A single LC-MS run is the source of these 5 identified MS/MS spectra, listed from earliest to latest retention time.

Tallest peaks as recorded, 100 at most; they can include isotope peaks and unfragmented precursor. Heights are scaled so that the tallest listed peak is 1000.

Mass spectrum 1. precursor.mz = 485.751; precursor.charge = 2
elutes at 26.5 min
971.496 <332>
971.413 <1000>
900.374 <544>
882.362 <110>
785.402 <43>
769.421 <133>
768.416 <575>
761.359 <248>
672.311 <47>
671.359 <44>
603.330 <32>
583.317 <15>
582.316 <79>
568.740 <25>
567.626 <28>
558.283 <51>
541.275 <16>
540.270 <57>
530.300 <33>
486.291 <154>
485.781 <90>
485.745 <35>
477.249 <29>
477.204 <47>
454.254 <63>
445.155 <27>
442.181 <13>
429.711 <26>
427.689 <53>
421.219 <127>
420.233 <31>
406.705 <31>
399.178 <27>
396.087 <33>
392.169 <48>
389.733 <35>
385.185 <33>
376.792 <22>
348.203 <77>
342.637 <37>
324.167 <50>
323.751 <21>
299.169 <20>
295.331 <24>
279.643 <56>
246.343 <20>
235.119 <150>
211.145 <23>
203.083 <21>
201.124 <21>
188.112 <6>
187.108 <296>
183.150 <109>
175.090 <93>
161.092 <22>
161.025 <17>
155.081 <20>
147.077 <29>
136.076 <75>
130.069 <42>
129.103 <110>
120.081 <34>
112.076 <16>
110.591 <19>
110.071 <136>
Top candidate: MAPLHPHPA - 99%
Modified residues: none | Elemental formula: C44H67N13O10S | Share of listed intensity explained: 30%
Matched peaks:
  110.071 H immonium
  175.090 a2
  187.108 y2
  188.112 y2 iso1
  203.083 b2
  279.643 y5^2+
  324.167 y3
  348.203 internal PLH
  420.233 y8^2+
  421.219 y4
  558.283 y5
  582.316 internal PLHPH
  583.317 internal PLHPH iso1
  671.359 y6
  768.416 y7
  769.421 y7 iso1

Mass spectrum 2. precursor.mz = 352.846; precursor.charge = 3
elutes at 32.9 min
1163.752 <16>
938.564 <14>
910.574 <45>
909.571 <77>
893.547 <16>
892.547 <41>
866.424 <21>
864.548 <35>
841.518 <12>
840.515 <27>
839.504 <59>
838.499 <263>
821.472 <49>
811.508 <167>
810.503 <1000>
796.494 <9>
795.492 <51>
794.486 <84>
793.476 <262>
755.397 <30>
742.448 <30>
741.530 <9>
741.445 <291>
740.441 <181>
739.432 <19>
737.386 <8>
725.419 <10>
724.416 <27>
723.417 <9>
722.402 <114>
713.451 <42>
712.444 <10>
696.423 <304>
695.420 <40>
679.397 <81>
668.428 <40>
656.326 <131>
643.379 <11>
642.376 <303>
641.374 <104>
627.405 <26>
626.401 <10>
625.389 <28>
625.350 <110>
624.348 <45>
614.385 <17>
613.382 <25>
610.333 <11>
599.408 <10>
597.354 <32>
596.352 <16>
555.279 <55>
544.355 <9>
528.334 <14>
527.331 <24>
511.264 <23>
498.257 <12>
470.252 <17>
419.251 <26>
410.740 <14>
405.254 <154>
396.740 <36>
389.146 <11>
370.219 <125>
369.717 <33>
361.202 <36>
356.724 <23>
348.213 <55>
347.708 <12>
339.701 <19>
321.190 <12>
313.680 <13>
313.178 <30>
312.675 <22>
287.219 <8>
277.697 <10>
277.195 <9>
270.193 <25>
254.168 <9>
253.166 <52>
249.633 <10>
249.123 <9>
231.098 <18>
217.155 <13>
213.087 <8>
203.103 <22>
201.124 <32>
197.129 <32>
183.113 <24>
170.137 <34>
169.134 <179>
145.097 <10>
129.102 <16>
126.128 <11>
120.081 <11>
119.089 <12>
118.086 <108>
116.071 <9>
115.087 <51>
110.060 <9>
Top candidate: ATEVTGHRW - 90%
Modified residues: none | Elemental formula: C46H69N15O14 | Share of listed intensity explained: 5%
Matched peaks:
  145.097 a2
  249.633 y3^2+
  361.202 y2
  498.257 y3
  555.279 y4
  656.326 y5
  737.386 y6-H2O
  755.397 y6
  866.424 y7-H2O

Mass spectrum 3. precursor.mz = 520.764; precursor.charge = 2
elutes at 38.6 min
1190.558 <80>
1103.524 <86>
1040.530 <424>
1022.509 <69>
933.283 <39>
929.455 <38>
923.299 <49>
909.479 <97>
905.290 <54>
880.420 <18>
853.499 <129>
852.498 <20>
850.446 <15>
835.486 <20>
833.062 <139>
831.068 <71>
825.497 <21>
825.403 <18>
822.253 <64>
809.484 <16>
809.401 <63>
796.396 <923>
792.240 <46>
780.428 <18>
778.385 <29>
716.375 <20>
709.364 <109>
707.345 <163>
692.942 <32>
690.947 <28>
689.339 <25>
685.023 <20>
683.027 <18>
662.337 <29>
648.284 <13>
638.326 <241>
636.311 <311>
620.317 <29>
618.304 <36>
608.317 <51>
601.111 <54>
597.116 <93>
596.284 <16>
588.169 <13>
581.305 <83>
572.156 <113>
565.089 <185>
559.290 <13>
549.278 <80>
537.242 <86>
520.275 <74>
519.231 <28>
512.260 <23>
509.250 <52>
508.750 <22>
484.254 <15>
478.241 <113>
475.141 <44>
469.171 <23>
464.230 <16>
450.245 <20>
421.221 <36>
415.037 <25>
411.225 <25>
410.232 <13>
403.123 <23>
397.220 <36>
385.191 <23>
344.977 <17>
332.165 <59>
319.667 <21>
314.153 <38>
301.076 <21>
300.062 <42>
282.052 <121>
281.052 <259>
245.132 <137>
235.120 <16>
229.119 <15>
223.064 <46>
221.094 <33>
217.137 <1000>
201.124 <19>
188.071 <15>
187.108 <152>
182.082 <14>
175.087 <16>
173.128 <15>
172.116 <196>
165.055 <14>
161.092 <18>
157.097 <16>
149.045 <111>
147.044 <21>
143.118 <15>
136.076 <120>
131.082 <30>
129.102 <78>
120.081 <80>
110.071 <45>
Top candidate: MISAGPSHVAA - 99%
Modified residues: none | Elemental formula: C44H73N13O14S | Share of listed intensity explained: 38%
Matched peaks:
  110.071 H immonium
  161.092 y2
  217.137 a2
  245.132 b2
  314.153 b3-H2O
  319.667 y7^2+
  332.165 b3
  385.191 b4-H2O
  397.220 y4
  421.221 internal PSHV
  484.254 y5
  581.305 y6
  620.317 y7-H2O
  638.326 y7
  709.364 y8
  778.385 y9-H2O
  796.396 y9
  909.479 y10

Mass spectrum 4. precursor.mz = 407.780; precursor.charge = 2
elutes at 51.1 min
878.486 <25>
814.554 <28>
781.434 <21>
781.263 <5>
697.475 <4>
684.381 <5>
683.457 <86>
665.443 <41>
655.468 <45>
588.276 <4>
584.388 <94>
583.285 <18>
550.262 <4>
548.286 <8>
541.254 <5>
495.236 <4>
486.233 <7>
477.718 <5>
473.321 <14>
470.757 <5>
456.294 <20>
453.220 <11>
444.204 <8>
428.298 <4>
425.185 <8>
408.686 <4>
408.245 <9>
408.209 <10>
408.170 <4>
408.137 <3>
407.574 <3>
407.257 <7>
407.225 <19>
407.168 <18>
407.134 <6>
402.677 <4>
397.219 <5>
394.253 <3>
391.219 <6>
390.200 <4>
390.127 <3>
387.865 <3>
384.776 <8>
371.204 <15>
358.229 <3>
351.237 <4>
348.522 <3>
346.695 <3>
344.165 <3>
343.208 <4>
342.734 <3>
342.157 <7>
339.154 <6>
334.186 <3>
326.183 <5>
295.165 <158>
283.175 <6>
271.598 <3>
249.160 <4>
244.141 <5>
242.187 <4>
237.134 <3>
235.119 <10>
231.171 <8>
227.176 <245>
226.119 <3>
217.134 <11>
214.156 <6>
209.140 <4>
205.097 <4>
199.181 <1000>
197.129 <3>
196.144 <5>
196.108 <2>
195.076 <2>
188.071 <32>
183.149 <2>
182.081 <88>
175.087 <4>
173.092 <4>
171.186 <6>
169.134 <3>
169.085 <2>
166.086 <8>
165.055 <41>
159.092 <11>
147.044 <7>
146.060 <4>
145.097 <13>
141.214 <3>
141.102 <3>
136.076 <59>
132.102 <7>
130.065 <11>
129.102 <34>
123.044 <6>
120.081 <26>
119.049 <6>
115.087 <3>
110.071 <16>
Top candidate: KAGAKKVL - 90%
Modified residues: none | Elemental formula: C37H71N11O9 | Share of listed intensity explained: 11%
Matched peaks:
  132.102 y1
  231.171 y2
  428.298 a5
  456.294 b5
  584.388 b6
  665.443 b7-H2O
  683.457 b7
  814.554 p

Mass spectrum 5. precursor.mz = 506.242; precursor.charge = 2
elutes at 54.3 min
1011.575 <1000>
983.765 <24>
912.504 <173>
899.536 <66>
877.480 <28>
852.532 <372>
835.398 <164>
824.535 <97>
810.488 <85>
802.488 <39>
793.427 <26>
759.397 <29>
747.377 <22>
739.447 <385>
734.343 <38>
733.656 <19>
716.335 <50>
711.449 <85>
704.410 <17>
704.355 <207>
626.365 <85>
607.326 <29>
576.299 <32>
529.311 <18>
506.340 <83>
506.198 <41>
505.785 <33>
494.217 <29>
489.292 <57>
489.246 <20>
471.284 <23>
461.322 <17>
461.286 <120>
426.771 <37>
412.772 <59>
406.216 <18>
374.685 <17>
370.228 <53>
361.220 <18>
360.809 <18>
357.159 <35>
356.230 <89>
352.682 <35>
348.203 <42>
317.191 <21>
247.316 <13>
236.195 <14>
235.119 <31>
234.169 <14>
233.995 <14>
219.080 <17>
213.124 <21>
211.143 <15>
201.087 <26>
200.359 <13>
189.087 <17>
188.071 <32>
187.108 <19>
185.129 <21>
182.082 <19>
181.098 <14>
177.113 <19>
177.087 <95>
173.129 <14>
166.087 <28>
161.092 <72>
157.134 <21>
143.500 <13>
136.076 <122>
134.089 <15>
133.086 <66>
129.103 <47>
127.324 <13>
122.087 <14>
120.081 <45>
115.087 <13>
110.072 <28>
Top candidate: LPHPMQMSA - 90%
Modified residues: none | Elemental formula: C43H70N12O12S2 | Share of listed intensity explained: 13%
Matched peaks:
  110.072 H immonium
  177.087 y2
  211.143 b2
  348.203 b3
  352.682 b6^2+
  576.299 b5
  704.355 b6
  835.398 b7

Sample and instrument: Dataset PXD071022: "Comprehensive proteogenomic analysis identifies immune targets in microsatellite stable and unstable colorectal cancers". The sample material stems from Homo sapiens. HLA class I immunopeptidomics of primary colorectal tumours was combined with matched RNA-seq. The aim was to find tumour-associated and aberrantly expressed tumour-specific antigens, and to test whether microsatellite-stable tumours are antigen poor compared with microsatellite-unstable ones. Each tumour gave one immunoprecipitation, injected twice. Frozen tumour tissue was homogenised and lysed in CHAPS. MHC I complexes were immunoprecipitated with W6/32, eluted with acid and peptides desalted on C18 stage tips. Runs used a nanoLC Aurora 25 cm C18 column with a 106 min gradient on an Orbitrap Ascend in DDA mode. Sample conditions: material: primary tumor tissue (colon); clinical group: colorectal adenocarcinoma; extract: HLA class I peptides (W6/32 immunoprecipitation). Protease treatment was omitted before the peptides were measured. Recorded on Orbitrap Ascend.